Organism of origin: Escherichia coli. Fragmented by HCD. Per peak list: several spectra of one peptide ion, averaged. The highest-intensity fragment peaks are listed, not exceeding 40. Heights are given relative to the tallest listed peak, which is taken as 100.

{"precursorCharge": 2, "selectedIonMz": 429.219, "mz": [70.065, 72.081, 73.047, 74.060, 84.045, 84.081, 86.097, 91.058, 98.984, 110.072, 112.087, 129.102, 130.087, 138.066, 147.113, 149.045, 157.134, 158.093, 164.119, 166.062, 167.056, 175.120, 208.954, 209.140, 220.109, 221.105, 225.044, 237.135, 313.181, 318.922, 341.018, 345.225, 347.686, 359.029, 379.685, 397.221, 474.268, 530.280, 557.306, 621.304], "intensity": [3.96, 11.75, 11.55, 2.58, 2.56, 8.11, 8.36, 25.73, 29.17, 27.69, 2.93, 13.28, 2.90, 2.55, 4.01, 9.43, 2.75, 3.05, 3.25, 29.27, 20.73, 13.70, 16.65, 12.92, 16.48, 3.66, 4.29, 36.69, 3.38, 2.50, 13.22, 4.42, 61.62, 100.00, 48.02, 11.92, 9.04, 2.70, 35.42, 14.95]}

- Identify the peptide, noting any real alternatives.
  VHM[+15.9949]EVAR
Conf.: 0.99
Alternative assignments: none close

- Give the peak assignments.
  72.08 (Imm-V), 84.05 (Imm-E-H2O), 110.07 (Imm-H), 112.09 (Imm-R-NH3), 158.09 (y1-NH3), 175.12 (y1), 209.14 (a2), 237.14 (b2), 345.23 (y3), 347.69 (y6-CH4SO 2+), 379.69 (y6 2+), 397.22 (p-CH4SO 2+), 474.27 (y4), 557.31 (y5-CH4SO), 621.30 (y5)